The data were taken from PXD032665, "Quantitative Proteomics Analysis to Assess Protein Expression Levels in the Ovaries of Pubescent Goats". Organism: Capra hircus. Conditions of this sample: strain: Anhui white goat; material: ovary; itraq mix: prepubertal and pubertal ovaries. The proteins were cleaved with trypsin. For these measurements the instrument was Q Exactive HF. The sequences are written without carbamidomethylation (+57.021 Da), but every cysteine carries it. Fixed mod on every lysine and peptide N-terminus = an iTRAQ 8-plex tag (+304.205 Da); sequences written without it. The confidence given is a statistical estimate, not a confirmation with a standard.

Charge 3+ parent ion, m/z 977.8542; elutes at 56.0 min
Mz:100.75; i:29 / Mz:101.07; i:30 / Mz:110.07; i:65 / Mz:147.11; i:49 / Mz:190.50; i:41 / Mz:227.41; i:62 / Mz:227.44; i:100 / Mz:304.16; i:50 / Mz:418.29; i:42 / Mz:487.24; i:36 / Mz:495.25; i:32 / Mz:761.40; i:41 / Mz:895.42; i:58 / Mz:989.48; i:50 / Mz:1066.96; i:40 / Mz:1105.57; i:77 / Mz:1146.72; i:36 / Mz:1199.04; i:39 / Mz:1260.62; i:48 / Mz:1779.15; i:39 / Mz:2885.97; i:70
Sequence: LNNDNNVDGLLVQLPLPEHIDER 90%
PTMs: only the fixed ones
Monoisotopic mass: 2930.5405 Da
Mass error: +0.1 ppm
Intensity explained: 45%
Backbone bonds with an ion: 7 of 22
Organism: Capra hircus
Peaks accounted for: y9 = 1105.57, imm(H) = 110.07, y7 = 895.42, b6 = 989.48, y2 = 304.16, b9 = 1260.62, b1 = 418.29, b4 = 761.40, imm(Q) = 101.07